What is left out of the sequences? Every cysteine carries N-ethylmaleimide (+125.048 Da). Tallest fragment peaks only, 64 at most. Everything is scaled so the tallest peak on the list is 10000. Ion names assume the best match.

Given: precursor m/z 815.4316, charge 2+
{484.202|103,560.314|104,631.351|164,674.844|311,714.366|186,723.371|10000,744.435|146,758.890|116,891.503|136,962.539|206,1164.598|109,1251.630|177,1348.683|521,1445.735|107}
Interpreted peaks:
y5: 560.314
y6: 631.351
y7: 744.435
y8: 891.503
y9: 962.539
y11: 1164.598
y12: 1251.630
y13: 1348.683
y13++: 674.844
y14: 1445.735
y14++: 723.371
y15++: 758.890
y14-H2O++: 714.366
internal-PPSSD: 484.202
Best hit: LAPPSSDAFLAAVQSR
Probability: 99%
Other contenders: none close
Modifications: none
Monoisotopic mass: 1628.8522 Da
Bond coverage: 10 of 15
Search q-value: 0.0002
Taxon: Rhodotorula toruloides
Measured neutral mass: 1628.849 Da
Order taken from the database: S6-D7, A12-R16

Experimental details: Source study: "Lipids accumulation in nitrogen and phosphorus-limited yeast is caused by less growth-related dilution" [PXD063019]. Organisms in this study: Yarrowia lipolytica and Rhodotorula toruloides. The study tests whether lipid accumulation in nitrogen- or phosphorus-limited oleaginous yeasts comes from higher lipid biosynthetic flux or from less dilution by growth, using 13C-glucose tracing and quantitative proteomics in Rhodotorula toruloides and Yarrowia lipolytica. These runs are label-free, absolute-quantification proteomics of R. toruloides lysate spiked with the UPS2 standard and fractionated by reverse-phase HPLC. Cryomilled cells lysed in SDS, reduced, NEM-alkylated, methanol-chloroform precipitated, UPS2 spiked, LysC/trypsin digested, medium-pH reverse-phase fractionated into 24 fractions; label-free DDA on nLC-1200 with Orbitrap Fusion Lumos, 90-min gradient. The sample: strain: IFO0880; material: cells; method: label-free data-dependent acquisition, Orbitrap Fusion Lumos. Proteolysis was carried out with trypsin. Ions fragmented via HCD.